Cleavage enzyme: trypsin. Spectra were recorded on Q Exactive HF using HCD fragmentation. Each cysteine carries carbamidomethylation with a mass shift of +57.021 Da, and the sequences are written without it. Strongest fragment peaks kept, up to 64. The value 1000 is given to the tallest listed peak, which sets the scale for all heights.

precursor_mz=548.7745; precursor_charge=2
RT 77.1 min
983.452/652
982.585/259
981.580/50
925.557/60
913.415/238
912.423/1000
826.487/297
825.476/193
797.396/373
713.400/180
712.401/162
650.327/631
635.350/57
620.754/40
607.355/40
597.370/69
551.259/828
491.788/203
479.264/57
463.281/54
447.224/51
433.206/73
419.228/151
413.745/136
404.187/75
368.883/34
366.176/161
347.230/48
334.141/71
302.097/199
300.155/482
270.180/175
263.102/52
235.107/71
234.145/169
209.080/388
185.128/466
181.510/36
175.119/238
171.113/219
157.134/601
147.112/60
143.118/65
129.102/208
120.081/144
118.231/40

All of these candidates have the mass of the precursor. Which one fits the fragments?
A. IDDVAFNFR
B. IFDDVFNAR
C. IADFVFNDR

C. b and y ions matched to peaks: 2 for A, 2 for B and 10 for C.

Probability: 99%
What each peak is: 120.081 immonium F | 157.134 a2+ | 175.119 y1+ | 185.128 b2+ | 235.107 int(DF-CO) | 263.102 int(DF) | 300.155 b3+ | 334.141 int(ADF) | 404.187 y3+ | 419.228 a4+ | 433.206 int(ADFV) | 447.224 b4+ | 551.259 y4+ | 650.327 y5+ | 797.396 y6+ | 912.423 y7+ | 983.452 y8+
Likely interfering peptide: IGVIDHLLSK, 2+, precursor 547.83. Ions: 147.112 y1+ | 171.113 b2+ | 234.145 y2+ | 270.180 b3+ | 347.230 y3+ | 597.370 y5+ | 635.350 b6+ | 712.401 y6+ | 981.580 y9+